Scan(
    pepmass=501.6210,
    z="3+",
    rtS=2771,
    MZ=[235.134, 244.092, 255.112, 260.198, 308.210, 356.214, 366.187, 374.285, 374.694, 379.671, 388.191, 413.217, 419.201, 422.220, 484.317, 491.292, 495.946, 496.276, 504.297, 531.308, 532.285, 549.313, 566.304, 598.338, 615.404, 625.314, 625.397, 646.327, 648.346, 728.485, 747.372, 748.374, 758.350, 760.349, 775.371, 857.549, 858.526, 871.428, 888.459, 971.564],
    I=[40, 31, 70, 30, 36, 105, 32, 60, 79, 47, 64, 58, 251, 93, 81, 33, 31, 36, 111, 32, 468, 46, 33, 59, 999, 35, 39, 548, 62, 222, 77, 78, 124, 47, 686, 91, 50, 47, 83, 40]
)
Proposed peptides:
  DRFINELIELLK - 99%
Calculated mass: 1501.8504 Da
Mass error: -6.2 ppm
Matched intensity: 81%
Protein: Acetylornithine deacetylase/Succinyl-diaminopimelate desuccinylase (BB050_01256, A0A1G5B7J1)
Stretches of unproven order: D1-F3, I8-L10, L11-K12
Identified fragments: 260.198 [y2+], 615.404 [y5+], 308.210 [y5++], 728.485 [y6+], 857.549 [y7+], 971.564 [y8+], 419.201 [b3+], 532.285 [b4+], 646.327 [b5+], 775.371 [b6+], 388.191 [b6++], 888.459 [b7+], 484.317 [y4-H2O+], 255.112 [b2-NH3+], 758.350 [b6-NH3+], 379.671 [b6-NH3++], 871.428 [b7-NH3+], 747.372 [a6+], 495.946 [precursor-NH3+++], 244.092 [NE internal], 356.214 [ELI internal], 496.276 [precursor-NH3+++ iso1]

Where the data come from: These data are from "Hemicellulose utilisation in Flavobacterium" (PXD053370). The sample was taken from Flavobacterium sp. F52. The sample: material: whole cells; medium: minimal A medium with glucose. The proteins underwent trypsin digestion. Recorded on Orbitrap Fusion.